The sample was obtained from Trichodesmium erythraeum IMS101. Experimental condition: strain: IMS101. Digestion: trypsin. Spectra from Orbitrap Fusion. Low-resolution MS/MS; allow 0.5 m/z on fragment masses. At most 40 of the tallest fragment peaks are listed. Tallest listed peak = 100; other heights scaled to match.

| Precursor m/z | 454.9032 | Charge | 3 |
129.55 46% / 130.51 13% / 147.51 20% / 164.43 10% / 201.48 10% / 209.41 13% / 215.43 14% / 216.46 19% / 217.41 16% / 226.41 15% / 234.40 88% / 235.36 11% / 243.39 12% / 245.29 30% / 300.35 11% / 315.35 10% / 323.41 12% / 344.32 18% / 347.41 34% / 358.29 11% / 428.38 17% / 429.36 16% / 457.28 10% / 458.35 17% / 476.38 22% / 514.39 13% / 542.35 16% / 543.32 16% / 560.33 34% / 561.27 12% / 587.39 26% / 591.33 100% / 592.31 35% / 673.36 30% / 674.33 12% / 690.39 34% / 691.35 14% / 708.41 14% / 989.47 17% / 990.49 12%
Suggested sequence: MNKGELVDEISK [99%]
Elemental formula: C57H99N15O21S; Monoisotopic mass: 1361.6861 Da; Precursor mass error: +1.2 ppm; From protein: Bacterial nucleoid protein Hbs (Tery_1610, Q115D5); Location: 1-12; Protein's organism: Trichodesmium erythraeum; Stretches of unproven order: M1-K3, S11-K12
Assigned peaks: b4^2+ = 216.46; y2 = 234.40; y3 = 347.41; y4 = 476.38; b5-18 = 542.35; b5 = 560.33; b5 isotope = 561.27; y5 = 591.33; y5 isotope = 592.31; b6 = 673.36; b6 isotope = 674.33; y6 = 690.39; y6 isotope = 691.35; y9 = 989.47; y9 isotope = 990.49